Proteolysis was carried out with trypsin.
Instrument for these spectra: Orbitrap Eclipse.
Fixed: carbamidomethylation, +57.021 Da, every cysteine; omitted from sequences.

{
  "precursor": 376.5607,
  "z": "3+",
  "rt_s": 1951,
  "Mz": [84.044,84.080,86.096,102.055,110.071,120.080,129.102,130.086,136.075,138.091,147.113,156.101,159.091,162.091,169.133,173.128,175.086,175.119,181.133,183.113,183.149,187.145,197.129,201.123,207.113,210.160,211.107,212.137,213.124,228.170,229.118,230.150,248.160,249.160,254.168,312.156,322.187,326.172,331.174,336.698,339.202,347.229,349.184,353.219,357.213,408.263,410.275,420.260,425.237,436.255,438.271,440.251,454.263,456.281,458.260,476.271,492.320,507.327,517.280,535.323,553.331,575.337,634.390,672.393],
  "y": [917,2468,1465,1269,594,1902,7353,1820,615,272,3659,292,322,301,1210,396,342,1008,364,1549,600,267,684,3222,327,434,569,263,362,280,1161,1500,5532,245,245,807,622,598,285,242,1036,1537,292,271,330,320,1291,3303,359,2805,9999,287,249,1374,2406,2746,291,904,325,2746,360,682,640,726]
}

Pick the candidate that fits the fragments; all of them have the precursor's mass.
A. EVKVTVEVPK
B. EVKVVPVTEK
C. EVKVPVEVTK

Which one? C, EVKVPVEVTK.

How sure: 99%
Interpreted peaks: 438.271 b4-H2O; 129.102 y1-H2O; 248.160 y2; 147.113 y1; 201.123 a2; 476.271 y4; 535.323 b5-H2O; 84.080 immonium K-NH3; 458.260 y4-H2O; 130.086 y1-NH3; 347.229 y3; 230.150 y2-H2O; 456.281 b4; 102.055 a1; 169.133 internal VP-CO; 229.118 b2; 339.202 b3-H2O; 84.044 immonium E-H2O; 672.393 y6; 197.129 internal VP; 575.337 y5; 634.390 b6-H2O; 326.172 internal PVE; 211.107 b2-H2O; 553.331 b5; 425.237 internal VPVE; 357.213 b3; 228.170 internal VK; 336.698 y6²⁺